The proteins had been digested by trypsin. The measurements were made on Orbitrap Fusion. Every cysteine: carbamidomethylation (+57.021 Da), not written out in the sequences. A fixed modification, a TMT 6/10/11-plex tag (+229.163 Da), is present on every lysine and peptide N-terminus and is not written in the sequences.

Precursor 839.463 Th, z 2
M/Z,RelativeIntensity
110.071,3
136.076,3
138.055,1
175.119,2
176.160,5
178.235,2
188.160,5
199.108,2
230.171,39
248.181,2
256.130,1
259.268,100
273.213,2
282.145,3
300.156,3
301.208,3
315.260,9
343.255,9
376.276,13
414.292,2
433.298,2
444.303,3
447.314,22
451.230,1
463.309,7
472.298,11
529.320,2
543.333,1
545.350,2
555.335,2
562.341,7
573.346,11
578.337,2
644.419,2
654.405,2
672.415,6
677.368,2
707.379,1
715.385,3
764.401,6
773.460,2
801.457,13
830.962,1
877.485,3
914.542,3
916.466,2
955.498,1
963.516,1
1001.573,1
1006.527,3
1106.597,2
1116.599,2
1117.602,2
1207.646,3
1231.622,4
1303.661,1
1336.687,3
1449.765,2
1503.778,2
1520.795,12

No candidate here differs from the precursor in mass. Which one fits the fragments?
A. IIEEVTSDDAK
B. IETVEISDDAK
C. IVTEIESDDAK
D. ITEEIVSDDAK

Choice B, IETVEISDDAK. Series b and y, matched ions: 10 for A, 16 for B, 12 for C and 12 for D.

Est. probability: 0.90
Peak assignments: 230.171 whole tag | 315.260 a1 | 343.255 b1 | 376.276 y1 | 444.303 a2 | 447.314 y2 | 472.298 b2 | 545.350 a3 | 555.335 b3-H2O | 562.341 y3 | 573.346 b3 | 644.419 a4 | 654.405 b4-H2O | 672.415 b4 | 677.368 y4 | 764.401 y5 | 773.460 a5 | 801.457 b5 | 830.962 precursor-NH3^2 | 877.485 y6 | 914.542 b6 | 1001.573 b7 | 1006.527 y7 | 1116.599 b8 | 1117.602 b8 isotope | 1231.622 b9